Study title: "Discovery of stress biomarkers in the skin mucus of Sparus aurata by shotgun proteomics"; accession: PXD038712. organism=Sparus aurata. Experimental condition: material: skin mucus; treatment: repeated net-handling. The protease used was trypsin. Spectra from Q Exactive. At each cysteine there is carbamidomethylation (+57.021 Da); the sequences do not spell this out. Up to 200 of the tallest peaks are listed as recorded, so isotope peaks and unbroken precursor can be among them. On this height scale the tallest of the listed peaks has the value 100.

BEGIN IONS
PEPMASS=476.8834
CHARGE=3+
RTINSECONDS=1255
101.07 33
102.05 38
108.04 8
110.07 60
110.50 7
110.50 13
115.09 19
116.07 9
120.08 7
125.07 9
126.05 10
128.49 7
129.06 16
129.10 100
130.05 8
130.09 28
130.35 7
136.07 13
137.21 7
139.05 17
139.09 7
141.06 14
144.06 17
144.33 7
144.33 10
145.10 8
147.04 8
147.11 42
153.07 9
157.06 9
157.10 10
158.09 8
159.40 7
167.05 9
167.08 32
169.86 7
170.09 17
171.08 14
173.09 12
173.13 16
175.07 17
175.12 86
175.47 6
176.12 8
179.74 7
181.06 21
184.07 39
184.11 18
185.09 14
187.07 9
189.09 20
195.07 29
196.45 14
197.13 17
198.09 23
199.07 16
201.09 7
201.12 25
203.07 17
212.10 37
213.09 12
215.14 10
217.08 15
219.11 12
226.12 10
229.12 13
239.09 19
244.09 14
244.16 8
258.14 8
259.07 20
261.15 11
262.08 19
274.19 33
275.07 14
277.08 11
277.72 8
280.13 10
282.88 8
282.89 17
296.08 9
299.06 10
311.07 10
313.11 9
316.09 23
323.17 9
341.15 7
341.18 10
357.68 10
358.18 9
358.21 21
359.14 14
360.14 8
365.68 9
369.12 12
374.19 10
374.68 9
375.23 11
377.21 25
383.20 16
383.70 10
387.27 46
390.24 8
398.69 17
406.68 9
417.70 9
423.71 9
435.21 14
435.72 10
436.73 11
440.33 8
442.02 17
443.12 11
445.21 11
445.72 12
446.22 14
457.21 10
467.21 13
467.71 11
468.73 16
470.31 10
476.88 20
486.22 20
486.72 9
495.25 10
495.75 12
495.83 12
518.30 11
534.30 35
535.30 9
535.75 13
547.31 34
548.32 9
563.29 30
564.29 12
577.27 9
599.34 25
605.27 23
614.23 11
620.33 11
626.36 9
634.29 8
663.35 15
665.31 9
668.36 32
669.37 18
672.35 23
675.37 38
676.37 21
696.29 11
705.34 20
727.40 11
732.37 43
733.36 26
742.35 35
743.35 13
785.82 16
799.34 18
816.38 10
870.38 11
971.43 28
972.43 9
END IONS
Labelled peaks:
y1+	147.11
y2+	261.15
y3+	358.21
y5+	605.27
y7+	799.34
y8+	870.38
y9+	971.43
y9++	486.22
y10++	535.75
b2+	212.10
b3+	359.14
y1-H2O+	129.10
y1-NH3+	130.09
y3-NH3+	341.18
b2-NH3+	195.07
b5-CH4SO+	495.25
a2+	184.11
prec+++	476.88
immonium H	110.07
y9++ isotope	486.72
y9+ isotope	972.43
Possible peptides:
- PNM(+15.99)VTAGHSCPNK	99%
Mods: oxidation on M3
Chemical formula: C57H93N19O20S2
Calculated mass: 1427.6286 Da
Precursor mass error: -0.1 ppm
Bonds covered: 9 of 12
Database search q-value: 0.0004
Protein: Fructose-bisphosphate aldolase (ALDOC, A0A671WRF5)
Location: 292-304